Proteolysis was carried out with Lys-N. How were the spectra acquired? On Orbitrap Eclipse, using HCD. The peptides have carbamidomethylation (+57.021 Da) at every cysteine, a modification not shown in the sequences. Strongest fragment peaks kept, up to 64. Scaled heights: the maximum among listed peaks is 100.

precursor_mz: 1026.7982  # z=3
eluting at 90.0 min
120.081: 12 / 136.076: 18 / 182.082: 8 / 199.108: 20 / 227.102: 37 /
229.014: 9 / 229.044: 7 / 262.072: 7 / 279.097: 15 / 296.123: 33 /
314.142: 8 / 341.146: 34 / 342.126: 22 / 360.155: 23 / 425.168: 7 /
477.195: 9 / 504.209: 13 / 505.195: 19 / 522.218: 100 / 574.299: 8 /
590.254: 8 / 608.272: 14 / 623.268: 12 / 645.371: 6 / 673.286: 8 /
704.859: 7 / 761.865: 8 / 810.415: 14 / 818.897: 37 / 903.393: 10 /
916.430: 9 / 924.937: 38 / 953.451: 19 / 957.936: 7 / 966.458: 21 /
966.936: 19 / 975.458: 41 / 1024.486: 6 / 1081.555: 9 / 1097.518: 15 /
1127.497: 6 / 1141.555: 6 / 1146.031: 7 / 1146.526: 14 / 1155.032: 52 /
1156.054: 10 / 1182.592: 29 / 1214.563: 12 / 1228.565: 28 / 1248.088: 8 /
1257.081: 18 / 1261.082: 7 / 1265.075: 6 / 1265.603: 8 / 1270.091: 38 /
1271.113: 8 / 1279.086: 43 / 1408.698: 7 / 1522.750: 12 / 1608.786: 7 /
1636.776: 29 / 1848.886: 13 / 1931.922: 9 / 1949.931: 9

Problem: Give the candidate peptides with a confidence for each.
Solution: GAGGALFVHRDTPENNPDTPFDFTPENY
Probability correct: 0.99
Competing matches: n/a

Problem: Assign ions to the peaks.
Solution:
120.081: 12 [F immonium] / 136.076: 18 [Y immonium] / 182.082: 8 [y1] / 199.108: 20 [internal TP] / 227.102: 37 [internal PE] /
229.014: 9 [n/a] / 229.044: 7 [n/a] / 262.072: 7 [n/a] / 279.097: 15 [y2-NH3] / 296.123: 33 [y2] /
314.142: 8 [b5] / 341.146: 34 [internal PEN] / 342.126: 22 [n/a] / 360.155: 23 [internal PFD] / 425.168: 7 [y3] /
477.195: 9 [n/a] / 504.209: 13 [y4-H2O] / 505.195: 19 [y4-NH3] / 522.218: 100 [y4] / 574.299: 8 [b7] /
590.254: 8 [n/a] / 608.272: 14 [internal PFDFT] / 623.268: 12 [y5] / 645.371: 6 [n/a] / 673.286: 8 [internal PDTPFD] /
704.859: 7 [b14++] / 761.865: 8 [b15++] / 810.415: 14 [b9] / 818.897: 37 [b16++] / 903.393: 10 [n/a] /
916.430: 9 [b18-NH3++] / 924.937: 38 [b18++] / 953.451: 19 [n/a] / 957.936: 7 [n/a] / 966.458: 21 [b19-H2O++] /
966.936: 19 [b19-NH3++] / 975.458: 41 [b19++] / 1024.486: 6 [n/a] / 1081.555: 9 [b11] / 1097.518: 15 [b21++] /
1127.497: 6 [n/a] / 1141.555: 6 [n/a] / 1146.031: 7 [b22-H2O++] / 1146.526: 14 [b22-NH3++] / 1155.032: 52 [b22++] /
1156.054: 10 [n/a] / 1182.592: 29 [b12] / 1214.563: 12 [n/a] / 1228.565: 28 [b23++] / 1248.088: 8 [n/a] /
1257.081: 18 [n/a] / 1261.082: 7 [n/a] / 1265.075: 6 [n/a] / 1265.603: 8 [n/a] / 1270.091: 38 [b24-H2O++] /
1271.113: 8 [n/a] / 1279.086: 43 [b24++] / 1408.698: 7 [b14] / 1522.750: 12 [b15] / 1608.786: 7 [a16] /
1636.776: 29 [b16] / 1848.886: 13 [b18] / 1931.922: 9 [b19-H2O] / 1949.931: 9 [b19]

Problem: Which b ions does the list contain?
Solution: b5, b7, b9, b11, b12, b14, b15, b16, b18, b19, b21, b22, b23 and b24.